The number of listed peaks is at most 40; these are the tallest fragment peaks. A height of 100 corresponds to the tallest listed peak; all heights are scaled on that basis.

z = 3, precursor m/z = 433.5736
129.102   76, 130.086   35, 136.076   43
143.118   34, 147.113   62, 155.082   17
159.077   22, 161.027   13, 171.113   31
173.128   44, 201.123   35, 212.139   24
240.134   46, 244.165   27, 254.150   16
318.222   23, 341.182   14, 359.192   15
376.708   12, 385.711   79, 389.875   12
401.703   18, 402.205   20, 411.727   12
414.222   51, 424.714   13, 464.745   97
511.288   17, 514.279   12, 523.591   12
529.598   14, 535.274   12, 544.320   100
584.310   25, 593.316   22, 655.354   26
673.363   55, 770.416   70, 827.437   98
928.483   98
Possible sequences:
#1 IGTVTGPEGSRPK	99%
Precursor mass error: -0.0 ppm | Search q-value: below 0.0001 | Order taken from the database: G9-R11
Assignments: 147.113 is y1, 244.165 is y2, 544.320 is y5, 673.363 is y6, 770.416 is y7, 385.711 is y7^2, 827.437 is y8, 414.222 is y8^2, 928.483 is y9, 464.745 is y9^2, 514.279 is y10^2, 593.316 is y12^2, 171.113 is b2, 129.102 is y1-H2O, 130.086 is y1-NH3, 655.354 is y6-H2O, 376.708 is y7-H2O^2, 584.310 is y12-H2O^2, 254.150 is b3-H2O, 511.288 is b6-H2O, 143.118 is a2, 155.082 is int(GP), 159.077 is int(GT), 173.128 is int(TV-CO), 201.123 is int(TV), 359.192 is int(GTVT)

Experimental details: Organism(s): Trichoplusia ni. Sample conditions: strain: High Five cells; material: purified recombinant human UBR4/KCMF1/CALM1 complex with copurified insect proteins; extract: HisTrap affinity and size-exclusion purification. Cleavage enzyme: trypsin. The mass spectrometer used was Orbitrap Exploris 480, with HCD as the fragmentation method.